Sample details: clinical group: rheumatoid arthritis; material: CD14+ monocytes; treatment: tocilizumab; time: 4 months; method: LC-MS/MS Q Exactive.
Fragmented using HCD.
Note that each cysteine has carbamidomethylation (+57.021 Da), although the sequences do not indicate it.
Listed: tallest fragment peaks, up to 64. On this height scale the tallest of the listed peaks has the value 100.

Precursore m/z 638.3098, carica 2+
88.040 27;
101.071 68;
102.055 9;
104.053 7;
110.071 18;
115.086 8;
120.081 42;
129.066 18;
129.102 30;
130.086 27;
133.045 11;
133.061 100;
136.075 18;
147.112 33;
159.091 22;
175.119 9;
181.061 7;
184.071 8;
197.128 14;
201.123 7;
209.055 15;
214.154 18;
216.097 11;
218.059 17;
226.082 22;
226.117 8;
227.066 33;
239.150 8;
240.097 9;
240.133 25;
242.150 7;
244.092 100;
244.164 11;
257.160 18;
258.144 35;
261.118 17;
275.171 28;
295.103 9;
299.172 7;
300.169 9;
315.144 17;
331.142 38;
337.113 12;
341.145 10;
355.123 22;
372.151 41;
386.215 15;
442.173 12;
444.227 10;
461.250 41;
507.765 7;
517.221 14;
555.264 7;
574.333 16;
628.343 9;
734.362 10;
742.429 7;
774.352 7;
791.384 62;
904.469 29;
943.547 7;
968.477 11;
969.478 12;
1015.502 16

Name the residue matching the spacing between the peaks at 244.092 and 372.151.
That is a gap of 128.059, so it matches glutamine (Q) (residue mass 128.059).

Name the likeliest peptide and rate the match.
DQQLGCLWQK
Certainty: 99%
Lower-ranked matches: -

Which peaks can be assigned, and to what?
[(88.040, "a1"), (101.071, "immonium Q"), (129.102, "y1-H2O"), (130.086, "y1-NH3"), (147.112, "y1"), (159.091, "immonium W"), (214.154, "int. QL-CO"), (216.097, "a2"), (218.059, "int. GC"), (226.082, "b2-H2O"), (227.066, "b2-NH3"), (242.150, "int. QL"), (244.092, "b2"), (257.160, "y2-H2O"), (258.144, "y2-NH3"), (275.171, "y2"), (299.172, "int. QLG"), (300.169, "int. LW"), (315.144, "int. WQ"), (331.142, "int. LGC"), (355.123, "b3-NH3"), (372.151, "b3"), (444.227, "y3-NH3"), (461.250, "y3"), (517.221, "int. GCLW"), (574.333, "y4"), (734.362, "y5"), (774.352, "y6-NH3"), (791.384, "y6"), (904.469, "y7"), (1015.502, "y8-NH3")]